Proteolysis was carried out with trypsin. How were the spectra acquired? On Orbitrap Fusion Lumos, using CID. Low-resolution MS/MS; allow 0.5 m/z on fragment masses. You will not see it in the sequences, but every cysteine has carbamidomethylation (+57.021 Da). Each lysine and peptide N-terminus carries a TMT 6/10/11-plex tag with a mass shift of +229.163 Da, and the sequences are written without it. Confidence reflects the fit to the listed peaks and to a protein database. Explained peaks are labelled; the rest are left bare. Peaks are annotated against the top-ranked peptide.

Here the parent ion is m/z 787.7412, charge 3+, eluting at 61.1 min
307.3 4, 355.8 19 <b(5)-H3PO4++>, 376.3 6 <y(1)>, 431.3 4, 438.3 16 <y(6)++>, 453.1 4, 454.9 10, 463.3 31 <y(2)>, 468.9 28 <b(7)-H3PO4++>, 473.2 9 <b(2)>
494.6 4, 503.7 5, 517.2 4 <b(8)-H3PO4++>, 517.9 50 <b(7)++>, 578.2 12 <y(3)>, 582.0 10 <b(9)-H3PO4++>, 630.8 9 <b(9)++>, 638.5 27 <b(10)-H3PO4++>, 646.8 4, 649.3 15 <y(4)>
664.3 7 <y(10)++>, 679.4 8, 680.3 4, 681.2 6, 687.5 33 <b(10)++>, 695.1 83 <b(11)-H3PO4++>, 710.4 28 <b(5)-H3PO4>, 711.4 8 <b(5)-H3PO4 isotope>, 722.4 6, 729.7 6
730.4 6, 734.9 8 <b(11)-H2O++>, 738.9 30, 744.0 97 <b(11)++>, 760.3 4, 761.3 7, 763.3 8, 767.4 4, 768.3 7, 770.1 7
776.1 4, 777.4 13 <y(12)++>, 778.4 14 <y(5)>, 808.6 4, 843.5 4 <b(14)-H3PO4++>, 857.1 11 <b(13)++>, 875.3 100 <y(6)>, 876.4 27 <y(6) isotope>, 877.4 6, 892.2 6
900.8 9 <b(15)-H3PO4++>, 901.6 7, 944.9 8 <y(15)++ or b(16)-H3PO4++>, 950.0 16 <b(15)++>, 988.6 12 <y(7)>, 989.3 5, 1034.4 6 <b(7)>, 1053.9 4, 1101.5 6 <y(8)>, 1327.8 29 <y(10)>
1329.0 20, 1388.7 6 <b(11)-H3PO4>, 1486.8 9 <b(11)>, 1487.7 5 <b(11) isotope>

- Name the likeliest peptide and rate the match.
  1. SRPAS[Phospho]PEPELLPEADSK	very likely, 90%
2. S[Phospho]RPASPEPELLPEADSK	long shot, 5%

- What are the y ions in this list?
  y1, y2, y3, y4, y5, y6, y7, y8, y10 and y12.

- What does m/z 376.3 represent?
  That's y(1) at m/z 376.3, in other words the last residue (K), charge 1+.